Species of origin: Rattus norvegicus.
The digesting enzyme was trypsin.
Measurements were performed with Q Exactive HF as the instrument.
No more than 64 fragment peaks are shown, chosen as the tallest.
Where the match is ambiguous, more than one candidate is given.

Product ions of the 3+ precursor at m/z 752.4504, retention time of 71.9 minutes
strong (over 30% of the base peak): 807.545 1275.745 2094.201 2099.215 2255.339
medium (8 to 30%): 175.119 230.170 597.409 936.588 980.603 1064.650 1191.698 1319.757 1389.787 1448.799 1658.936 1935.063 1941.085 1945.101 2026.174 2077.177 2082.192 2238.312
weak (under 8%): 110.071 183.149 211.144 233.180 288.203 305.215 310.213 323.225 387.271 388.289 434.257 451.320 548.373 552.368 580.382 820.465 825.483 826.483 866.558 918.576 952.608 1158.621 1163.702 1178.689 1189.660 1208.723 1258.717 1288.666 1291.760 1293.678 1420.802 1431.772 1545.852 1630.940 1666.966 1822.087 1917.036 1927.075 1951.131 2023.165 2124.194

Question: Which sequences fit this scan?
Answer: [+304.2071]-EK[+304.2071]NPNQEPIPIVLR
Conf.: very high, 99%
Other contenders: nothing close

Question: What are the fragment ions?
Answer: 2255.339 [precursor], 807.545 [y7], 1275.745 [y11], 980.603 [b3], 1448.799 [b7], 597.409 [y5], 1658.936 [b9], 1191.698 [b5], 175.119 [y1], 936.588 [y8], 1319.757 [b6], 1064.650 [y9], 1389.787 [y12], 1545.852 [b8], 305.215 [intact tag], 1822.087 [y13], 434.257 [b1], 952.608 [a3], 1178.689 [y10], 310.213 [internal PIV], 1291.760 [a6], 866.558 [b2], 1420.802 [a7], 580.382 [y5-NH3], 1951.131 [b12-NH3], 1258.717 [y11-NH3], 1431.772 [b7-NH3], 1630.940 [a9], 288.203 [y2], 387.271 [y3], 1163.702 [a5], 918.576 [y8-H2O]

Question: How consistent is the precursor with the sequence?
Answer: Error in ppm: 0.0 (calculated m/z 752.4504).

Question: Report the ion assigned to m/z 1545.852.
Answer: m/z 1545.852 is labelled b8, which refers to the first 8 residues (EKNPNQEP), charge 1+.

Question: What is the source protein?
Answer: Rho GTPase activating protein 1 (Arhgap1, A0A0G2JYR5), residues 347 to 360.

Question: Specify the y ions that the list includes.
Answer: y1, y2, y3, y5, y7, y8, y9, y10, y11, y12 and y13.